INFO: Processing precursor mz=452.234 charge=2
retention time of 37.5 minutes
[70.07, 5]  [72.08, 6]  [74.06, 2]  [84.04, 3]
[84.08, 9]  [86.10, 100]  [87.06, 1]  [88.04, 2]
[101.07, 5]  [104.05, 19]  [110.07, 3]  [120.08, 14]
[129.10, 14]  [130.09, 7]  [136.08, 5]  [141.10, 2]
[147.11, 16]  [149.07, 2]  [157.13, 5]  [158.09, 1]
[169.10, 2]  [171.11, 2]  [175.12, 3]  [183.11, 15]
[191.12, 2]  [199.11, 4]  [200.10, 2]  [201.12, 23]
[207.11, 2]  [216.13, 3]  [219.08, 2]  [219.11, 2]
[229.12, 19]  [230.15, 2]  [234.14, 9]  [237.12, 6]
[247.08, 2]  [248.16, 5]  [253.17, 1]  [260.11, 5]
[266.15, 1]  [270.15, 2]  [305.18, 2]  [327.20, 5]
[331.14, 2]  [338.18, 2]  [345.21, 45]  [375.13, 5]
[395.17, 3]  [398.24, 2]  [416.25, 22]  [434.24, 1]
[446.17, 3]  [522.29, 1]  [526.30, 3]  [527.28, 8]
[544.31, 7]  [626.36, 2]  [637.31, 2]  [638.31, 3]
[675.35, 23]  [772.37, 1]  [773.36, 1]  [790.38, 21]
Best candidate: LDMQAPTK
Match confidence: near certain
Backbone bonds with an ion: 7 of 7; Protein match: Uroporphyrinogen-III synthase (hemD, D8DT34); Order not shown by the fragments: none
Identified fragments:
m/z 70.07: Imm-P
m/z 74.06: Imm-T
m/z 84.04: Imm-Q-NH3
m/z 84.08: Imm-K-NH3
m/z 86.10: Imm-L/I
m/z 88.04: Imm-D
m/z 101.07: Imm-Q
m/z 104.05: Imm-M
m/z 129.10: y1-H2O
m/z 130.09: y1-NH3
m/z 141.10: internal AP-CO
m/z 147.11: y1
m/z 169.10: internal AP
m/z 171.11: internal PT-CO
m/z 199.11: internal PT
m/z 200.10: internal QA
m/z 201.12: a2
m/z 219.08: internal DM-CO
m/z 229.12: b2
m/z 230.15: y2-H2O
m/z 247.08: internal DM
m/z 248.16: y2
m/z 260.11: internal MQ
m/z 270.15: internal APT
m/z 327.20: y3-H2O
m/z 331.14: internal MQA
m/z 338.18: y6 2+
m/z 345.21: y3
m/z 375.13: internal DMQ
m/z 398.24: y4-H2O
m/z 416.25: y4
m/z 446.17: internal DMQA
m/z 526.30: y5-H2O
m/z 527.28: y5-NH3
m/z 544.31: y5
m/z 675.35: y6
m/z 772.37: y7-H2O
m/z 790.38: y7

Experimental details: The sample was taken from Segatella baroniae B14. Recorded for this sample: strain: B14; material: cells; medium: M2-B. Digestion was done with trypsin. Spectra were acquired by HCD fragmentation; the instrument was Q Exactive HF.